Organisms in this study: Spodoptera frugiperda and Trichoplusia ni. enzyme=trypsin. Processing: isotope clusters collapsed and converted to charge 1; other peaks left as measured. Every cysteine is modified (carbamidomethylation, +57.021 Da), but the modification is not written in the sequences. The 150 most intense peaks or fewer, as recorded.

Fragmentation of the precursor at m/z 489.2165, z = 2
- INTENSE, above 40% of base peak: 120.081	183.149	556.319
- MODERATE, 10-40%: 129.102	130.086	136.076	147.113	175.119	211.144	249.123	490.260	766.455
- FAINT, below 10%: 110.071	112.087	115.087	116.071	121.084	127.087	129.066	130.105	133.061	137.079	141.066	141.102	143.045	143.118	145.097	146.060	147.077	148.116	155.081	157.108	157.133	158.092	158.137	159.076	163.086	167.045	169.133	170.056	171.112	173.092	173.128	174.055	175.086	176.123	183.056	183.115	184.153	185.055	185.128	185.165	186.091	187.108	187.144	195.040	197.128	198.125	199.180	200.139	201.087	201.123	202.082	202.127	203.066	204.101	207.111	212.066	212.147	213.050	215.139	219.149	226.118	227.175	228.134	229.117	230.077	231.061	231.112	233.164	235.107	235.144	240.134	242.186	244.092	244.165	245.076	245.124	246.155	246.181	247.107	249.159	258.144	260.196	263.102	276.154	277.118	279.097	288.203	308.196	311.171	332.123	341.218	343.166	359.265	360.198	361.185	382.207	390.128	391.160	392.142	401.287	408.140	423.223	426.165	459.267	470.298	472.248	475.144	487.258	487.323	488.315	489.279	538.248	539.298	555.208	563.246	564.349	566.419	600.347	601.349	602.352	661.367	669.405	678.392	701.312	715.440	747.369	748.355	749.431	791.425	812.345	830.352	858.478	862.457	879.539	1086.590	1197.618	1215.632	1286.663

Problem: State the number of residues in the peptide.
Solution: A total of 7 residues.

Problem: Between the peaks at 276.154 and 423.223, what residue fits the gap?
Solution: The spacing of 147.069 matches phenylalanine (F), whose residue mass is 147.068.

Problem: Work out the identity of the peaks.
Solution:
120.081	immonium F
249.123	a2
147.113	y1
129.102	y1-H2O
136.076	immonium Y
130.086	y1-NH3
277.118	b2
701.312	y5
423.223	y3
258.144	y2-H2O
121.084	immonium F M+1
276.154	y2
830.352	y6
538.248	y4
426.165	int(YDF)
390.128	int(EYD-H2O)
408.140	int(EYD)
812.345	y6-H2O
392.142	int(DFE)
137.079	immonium Y M+1
555.208	b4
148.116	y1 M+1
130.105	y1-H2O M+1

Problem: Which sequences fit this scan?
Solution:
1) FEYDFEK	high

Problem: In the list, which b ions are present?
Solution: b2 and b4.

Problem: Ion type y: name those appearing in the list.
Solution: y1, y2, y3, y4, y5 and y6.